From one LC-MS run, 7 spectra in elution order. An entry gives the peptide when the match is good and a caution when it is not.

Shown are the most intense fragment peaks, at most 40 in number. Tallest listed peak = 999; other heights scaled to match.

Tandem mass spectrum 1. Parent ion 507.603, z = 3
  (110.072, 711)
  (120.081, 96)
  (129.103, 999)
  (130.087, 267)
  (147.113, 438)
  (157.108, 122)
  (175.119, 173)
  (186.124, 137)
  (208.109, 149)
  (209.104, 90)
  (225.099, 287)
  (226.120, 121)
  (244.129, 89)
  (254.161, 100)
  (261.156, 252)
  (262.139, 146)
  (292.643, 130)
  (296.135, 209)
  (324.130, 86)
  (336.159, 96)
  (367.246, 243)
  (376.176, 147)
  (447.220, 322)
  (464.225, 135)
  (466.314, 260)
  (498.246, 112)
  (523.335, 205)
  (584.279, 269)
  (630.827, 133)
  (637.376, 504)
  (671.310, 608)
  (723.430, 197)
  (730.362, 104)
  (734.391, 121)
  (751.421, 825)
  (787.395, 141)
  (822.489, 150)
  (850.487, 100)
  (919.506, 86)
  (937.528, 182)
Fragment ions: {"147.113": "y1", "261.156": "y2", "447.220": "y4", "584.279": "y5", "292.643": "y5++", "671.310": "y6", "336.159": "y6++", "254.161": "b2", "367.246": "b3", "466.314": "b4", "523.335": "b5", "637.376": "b6", "751.421": "b7", "850.487": "b8", "937.528": "b9", "630.827": "b12++", "129.103": "y1-H2O", "130.087": "y1-NH3", "244.129": "y2-NH3", "175.119": "b3-H2O++", "734.391": "b7-NH3", "919.506": "b9-H2O", "723.430": "a7", "209.104": "int HA", "225.099": "int SH", "296.135": "int SHA", "324.130": "int HAN[Deamidated]", "110.072": "imm. H"}
Sequence: RPLVGNNVSHAN[Deamidated]NK
Conf.: fairly confident, 85%
Other candidates: RPLVGNNVSHANN[Deamidated]K, doubtful, 10%
The peaks do not settle the modification site.
Cleavages seen: 11 of 13 | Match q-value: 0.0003

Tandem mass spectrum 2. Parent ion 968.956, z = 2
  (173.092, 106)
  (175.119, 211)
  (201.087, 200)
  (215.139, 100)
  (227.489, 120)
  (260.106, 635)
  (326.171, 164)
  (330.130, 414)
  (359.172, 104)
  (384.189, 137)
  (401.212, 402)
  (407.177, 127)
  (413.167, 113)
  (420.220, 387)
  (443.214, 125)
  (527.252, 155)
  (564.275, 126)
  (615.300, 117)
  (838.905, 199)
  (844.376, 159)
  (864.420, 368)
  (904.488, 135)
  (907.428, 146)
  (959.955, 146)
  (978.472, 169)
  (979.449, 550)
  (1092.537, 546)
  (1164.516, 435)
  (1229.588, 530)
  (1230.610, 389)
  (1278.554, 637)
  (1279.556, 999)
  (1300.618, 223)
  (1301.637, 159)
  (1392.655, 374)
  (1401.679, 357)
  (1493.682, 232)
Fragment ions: {"175.119": "y1", "401.212": "y3", "564.275": "y4", "864.420": "y7", "979.449": "y8", "1092.537": "y9", "1229.588": "y10", "615.300": "y10++", "1300.618": "y11", "1401.679": "y12", "838.905": "y14++", "260.106": "b2", "407.177": "b3", "844.376": "b7", "384.189": "y3-NH3", "173.092": "int TA"}
Sequence: MQFQTAHIDTAQYPER isolated at M+1
Conf.: confident, 99%
Cleavages seen: 11 of 15 | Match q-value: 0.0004

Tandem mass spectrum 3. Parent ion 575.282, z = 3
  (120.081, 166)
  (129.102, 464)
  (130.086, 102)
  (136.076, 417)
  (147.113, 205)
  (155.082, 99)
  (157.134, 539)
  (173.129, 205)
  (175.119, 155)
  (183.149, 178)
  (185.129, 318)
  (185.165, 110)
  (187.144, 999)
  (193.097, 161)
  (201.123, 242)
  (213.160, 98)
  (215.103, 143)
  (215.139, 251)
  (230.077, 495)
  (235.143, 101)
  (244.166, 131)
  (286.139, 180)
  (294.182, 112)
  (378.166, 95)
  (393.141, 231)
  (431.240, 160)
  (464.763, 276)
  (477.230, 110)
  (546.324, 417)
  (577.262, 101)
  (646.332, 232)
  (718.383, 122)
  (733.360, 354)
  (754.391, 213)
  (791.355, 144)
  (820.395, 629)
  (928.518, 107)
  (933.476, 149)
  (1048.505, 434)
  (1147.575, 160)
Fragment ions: {"147.113": "y1", "294.182": "y2", "431.240": "y3", "646.332": "y6", "733.360": "y7", "820.395": "y8", "933.476": "y9", "1048.505": "y10", "1147.575": "y11", "185.129": "b2", "577.262": "b5", "791.355": "b7", "129.102": "y1-H2O", "130.086": "y1-NH3", "157.134": "a2", "173.129": "int IS-CO", "201.123": "int IS", "215.103": "int VD", "230.077": "int N[Deamidated]N", "378.166": "int YVD", "393.141": "int N[Deamidated]NY", "120.081": "imm. F", "136.076": "imm. Y"}
Sequence: LAN[Deamidated]NYVDISSGSAHFK
Conf.: leaning, 65%
Other candidates: LANN[Deamidated]YVDISSGSAHFK, doubtful, 35%
The peaks do not settle the modification site.

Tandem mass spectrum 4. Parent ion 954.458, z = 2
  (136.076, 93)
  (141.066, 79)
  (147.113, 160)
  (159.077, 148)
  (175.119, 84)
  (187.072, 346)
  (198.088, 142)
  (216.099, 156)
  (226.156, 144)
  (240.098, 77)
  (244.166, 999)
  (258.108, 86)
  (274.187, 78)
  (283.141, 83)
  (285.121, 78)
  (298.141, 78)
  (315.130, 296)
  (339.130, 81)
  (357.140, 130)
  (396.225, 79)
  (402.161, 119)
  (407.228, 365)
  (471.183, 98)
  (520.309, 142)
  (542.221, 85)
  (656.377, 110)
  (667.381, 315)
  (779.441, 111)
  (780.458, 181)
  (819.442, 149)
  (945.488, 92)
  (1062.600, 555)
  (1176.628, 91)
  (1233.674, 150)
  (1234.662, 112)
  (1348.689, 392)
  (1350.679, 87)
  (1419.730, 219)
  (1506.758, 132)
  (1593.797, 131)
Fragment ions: {"147.113": "y1", "244.166": "y2", "407.228": "y3", "520.309": "y4", "667.381": "y5", "780.458": "y6", "1062.600": "y9", "1233.674": "y11", "1348.689": "y12", "1419.730": "y13", "1506.758": "y14", "1593.797": "y15", "187.072": "b2", "315.130": "b3", "402.161": "b4", "226.156": "y2-H2O", "471.183": "b5-H2O", "542.221": "b6-H2O", "159.077": "a2", "198.088": "int QS-H2O", "216.099": "int QS", "240.098": "int EQ-H2O", "258.108": "int EQ", "283.141": "int PNA", "396.225": "int PNAL", "656.377": "int PNALFL", "136.076": "imm. Y"}
Sequence: GEQSSAN[Deamidated]GNPNALFLYPK
Conf.: confident, 98%
Cleavages seen: 13 of 17 | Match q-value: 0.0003

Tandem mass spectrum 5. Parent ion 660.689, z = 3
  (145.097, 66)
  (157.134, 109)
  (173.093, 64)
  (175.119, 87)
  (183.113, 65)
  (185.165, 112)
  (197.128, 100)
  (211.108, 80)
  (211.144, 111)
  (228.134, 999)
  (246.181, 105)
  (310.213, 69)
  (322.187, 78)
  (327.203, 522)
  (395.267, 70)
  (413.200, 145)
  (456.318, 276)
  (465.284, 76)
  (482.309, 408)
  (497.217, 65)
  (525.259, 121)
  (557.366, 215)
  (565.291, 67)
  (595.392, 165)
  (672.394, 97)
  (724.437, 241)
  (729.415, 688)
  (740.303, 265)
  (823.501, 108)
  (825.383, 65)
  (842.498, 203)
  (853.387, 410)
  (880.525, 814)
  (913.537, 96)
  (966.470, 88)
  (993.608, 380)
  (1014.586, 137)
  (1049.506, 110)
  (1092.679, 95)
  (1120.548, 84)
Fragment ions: {"246.181": "y2", "456.318": "y4", "557.366": "y5", "672.394": "y6", "729.415": "y7", "842.498": "y8", "913.537": "y9", "1014.586": "y10", "497.217": "b4", "740.303": "b6", "853.387": "b7", "966.470": "b8", "1049.506": "b9-H2O", "525.259": "b9-H2O++", "1120.548": "b10-H2O", "310.213": "int PLV"}
Sequence: MDIHENILTAIGN[Deamidated]TPLVK
Conf.: confident, 99%
Cleavages seen: 11 of 17 | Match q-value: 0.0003

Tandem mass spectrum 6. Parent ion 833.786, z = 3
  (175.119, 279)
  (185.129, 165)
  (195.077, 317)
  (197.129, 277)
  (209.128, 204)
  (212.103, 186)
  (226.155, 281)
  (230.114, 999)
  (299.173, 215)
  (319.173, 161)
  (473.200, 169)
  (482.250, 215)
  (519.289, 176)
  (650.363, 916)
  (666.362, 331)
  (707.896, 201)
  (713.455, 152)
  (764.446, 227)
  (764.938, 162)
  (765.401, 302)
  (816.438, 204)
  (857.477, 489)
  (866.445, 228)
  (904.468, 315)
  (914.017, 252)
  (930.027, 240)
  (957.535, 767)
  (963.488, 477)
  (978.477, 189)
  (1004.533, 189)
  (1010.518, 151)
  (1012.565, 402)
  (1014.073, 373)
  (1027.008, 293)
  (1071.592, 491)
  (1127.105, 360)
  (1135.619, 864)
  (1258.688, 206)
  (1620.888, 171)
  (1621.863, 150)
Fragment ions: {"175.119": "y1", "650.363": "y6", "866.445": "y8", "963.488": "y9", "482.250": "y9++", "1258.688": "y12", "707.896": "y13++", "857.477": "y15++", "914.017": "y16++", "957.535": "y17++", "1014.073": "y18++", "1071.592": "y19++", "1135.619": "y20++", "230.114": "b2", "473.200": "b4", "1127.105": "y20-NH3++", "212.103": "b2-H2O", "197.129": "int PV"}
Sequence: TQQDLSLWIRPVVPTN[Deamidated]GVFATR
Conf.: confident, 99%
Cleavages seen: 12 of 21 | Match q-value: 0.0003

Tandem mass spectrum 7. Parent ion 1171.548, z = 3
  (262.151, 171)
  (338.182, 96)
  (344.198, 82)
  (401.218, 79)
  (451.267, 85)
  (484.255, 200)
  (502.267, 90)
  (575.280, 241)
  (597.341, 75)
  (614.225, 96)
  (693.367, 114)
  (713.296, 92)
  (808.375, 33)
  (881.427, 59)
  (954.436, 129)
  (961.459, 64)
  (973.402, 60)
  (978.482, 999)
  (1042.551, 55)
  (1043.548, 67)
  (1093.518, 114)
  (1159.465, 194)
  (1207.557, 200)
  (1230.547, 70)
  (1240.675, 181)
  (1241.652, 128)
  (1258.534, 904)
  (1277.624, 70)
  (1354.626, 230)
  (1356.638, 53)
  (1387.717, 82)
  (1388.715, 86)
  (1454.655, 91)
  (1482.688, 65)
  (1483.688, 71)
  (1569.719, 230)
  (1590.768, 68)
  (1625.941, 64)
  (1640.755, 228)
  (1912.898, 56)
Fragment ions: {"338.182": "y2", "451.267": "y3", "693.367": "y5", "881.427": "y7", "978.482": "y8", "1093.518": "y9", "1207.557": "y10", "1354.626": "y11", "1482.688": "y12", "1569.719": "y13", "1640.755": "y14", "973.402": "b9", "1159.465": "b11", "1258.534": "b12", "1454.655": "b14", "961.459": "y8-NH3", "1230.547": "a12", "344.198": "int PVF", "401.218": "int PVFG", "502.267": "int PVFGT", "1483.688": "y12 13C"}
Sequence: N[Deamidated]HNAFTTADDAVPVFGTIASQFNDPGMNQLYR
Conf.: tentative, 55%
Other candidates: NHN[Deamidated]AFTTADDAVPVFGTIASQFNDPGMNQLYR, doubtful, 30%
The peaks do not settle the modification site.

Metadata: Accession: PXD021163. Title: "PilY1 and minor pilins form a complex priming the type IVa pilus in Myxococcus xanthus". Sample source (organism): Myxococcus xanthus DK 1622. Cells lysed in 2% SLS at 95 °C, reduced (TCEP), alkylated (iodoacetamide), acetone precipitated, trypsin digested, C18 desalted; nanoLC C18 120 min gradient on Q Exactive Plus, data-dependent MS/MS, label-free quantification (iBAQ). Conditions of this sample: strain: DK1622 derivative. The enzyme used for digestion was trypsin.